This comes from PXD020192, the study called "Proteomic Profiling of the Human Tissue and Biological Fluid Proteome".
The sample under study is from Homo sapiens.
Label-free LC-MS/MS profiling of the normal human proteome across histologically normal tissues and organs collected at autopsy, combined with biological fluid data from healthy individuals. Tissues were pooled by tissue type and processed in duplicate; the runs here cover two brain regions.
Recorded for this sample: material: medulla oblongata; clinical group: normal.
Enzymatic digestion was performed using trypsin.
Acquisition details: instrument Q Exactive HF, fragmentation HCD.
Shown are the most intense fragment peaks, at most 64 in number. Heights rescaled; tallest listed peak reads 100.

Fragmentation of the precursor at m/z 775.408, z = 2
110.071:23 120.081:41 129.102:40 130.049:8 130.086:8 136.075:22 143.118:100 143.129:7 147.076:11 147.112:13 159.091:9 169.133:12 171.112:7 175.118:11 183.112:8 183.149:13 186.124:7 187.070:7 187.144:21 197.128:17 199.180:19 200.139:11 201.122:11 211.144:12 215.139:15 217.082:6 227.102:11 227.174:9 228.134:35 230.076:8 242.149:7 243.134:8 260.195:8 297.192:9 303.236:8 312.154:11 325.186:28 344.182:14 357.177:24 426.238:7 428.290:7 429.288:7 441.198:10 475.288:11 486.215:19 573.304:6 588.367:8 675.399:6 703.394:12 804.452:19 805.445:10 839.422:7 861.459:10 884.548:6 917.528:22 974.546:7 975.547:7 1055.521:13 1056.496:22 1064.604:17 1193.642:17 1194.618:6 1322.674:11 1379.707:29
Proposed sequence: (cam)-IGEEFLTDLSQLK
Estimated confidence: 85%
Next best: other (15%)
Theoretical neutral mass: 1548.8035 Da | Backbone bonds with an ion: 11 of 12 | Observed mass: 1548.801 Da
Fragment annotation:
110.071 23 unknown
120.081 41 immonium F
129.102 40 y(1)-H2O+
130.049 8 unknown
130.086 8 y(1)-NH3+
136.075 22 unknown
143.118 100 a(1)+
143.129 7 unknown
147.076 11 unknown
147.112 13 y(1)+
159.091 9 unknown
169.133 12 unknown
171.112 7 b(1)+
175.118 11 unknown
183.112 8 internal LS-H2O
183.149 13 unknown
186.124 7 unknown
187.070 7 internal GE
187.144 21 internal LT-CO
197.128 17 internal LT-H2O
199.180 19 unknown
200.139 11 a(2)+
201.122 11 internal LS
211.144 12 unknown
215.139 15 internal LT
217.082 6 internal TD
227.102 11 unknown
227.174 9 unknown
228.134 35 b(2)+
230.076 8 unknown
242.149 7 internal QL
243.134 8 unknown
260.195 8 y(2)+
297.192 9 unknown
303.236 8 unknown
312.154 11 unknown
325.186 28 unknown
344.182 14 unknown
357.177 24 b(3)+
426.238 7 unknown
428.290 7 unknown
429.288 7 unknown
441.198 10 unknown
475.288 11 y(4)+
486.215 19 b(4)+
573.304 6 unknown
588.367 8 y(5)+
675.399 6 unknown
703.394 12 y(6)+
804.452 19 y(7)+
805.445 10 unknown
839.422 7 unknown
861.459 10 unknown
884.548 6 unknown
917.528 22 y(8)+
974.546 7 unknown
975.547 7 unknown
1055.521 13 unknown
1056.496 22 unknown
1064.604 17 y(9)+
1193.642 17 y(10)+
1194.618 6 unknown
1322.674 11 y(11)+
1379.707 29 y(12)+